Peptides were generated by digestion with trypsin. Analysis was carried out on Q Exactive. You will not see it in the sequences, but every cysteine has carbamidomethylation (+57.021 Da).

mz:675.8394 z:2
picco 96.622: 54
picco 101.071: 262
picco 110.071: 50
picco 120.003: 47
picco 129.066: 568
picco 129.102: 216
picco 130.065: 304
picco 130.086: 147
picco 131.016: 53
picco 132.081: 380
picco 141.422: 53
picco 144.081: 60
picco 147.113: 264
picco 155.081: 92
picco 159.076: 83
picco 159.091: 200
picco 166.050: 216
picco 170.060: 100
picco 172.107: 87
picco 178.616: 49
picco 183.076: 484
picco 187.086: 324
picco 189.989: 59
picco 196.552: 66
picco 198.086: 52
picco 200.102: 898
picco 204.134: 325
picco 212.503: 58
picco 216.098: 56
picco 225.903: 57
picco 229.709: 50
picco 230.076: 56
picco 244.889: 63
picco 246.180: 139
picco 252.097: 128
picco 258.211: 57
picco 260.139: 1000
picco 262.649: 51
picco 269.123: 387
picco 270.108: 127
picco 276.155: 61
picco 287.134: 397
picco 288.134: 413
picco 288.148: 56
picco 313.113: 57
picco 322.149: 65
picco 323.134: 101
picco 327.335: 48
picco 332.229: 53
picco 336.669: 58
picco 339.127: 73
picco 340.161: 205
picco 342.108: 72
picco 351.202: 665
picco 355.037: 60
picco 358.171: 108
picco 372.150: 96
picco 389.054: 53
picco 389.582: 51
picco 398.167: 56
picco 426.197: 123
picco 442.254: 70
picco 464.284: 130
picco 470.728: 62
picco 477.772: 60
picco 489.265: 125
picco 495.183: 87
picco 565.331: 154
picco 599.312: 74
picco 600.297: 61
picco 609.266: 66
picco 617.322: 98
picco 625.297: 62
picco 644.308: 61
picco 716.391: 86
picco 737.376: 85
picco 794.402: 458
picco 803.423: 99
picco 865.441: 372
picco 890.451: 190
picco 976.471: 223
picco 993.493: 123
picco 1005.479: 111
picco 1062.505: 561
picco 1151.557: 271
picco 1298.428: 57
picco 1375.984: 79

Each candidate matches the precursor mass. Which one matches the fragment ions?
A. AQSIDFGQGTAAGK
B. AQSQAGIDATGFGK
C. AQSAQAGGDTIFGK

Choose C, AQSAQAGGDTIFGK.

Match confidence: 0.99
Explained peaks:
200.102	b2
351.202	y3
129.066	int(AG)
183.076	b2-NH3
794.402	y8
287.134	b3
269.123	b3-H2O
865.441	y9
204.134	y2
1151.557	y12
147.113	y1
101.071	imm. Q
976.471	y10-NH3
129.102	y1-H2O
340.161	b4-H2O
565.331	y5
130.086	y1-NH3
464.284	y4
270.108	b3-NH3
993.493	y10
358.171	b4
172.107	a2
737.376	y7
159.076	int(SA)
216.098	int(QS)
230.076	int(GGD)
198.086	int(QS-H2O)
Another precursor seems to contribute: TWGDSSVQQDVK, 2+, precursor 675.32. Ions: y2 246.180, b2 288.134, y4 489.265, y5 617.322, y6 716.391, y7 803.423, y8 890.451, y9 1005.479, y10 1062.505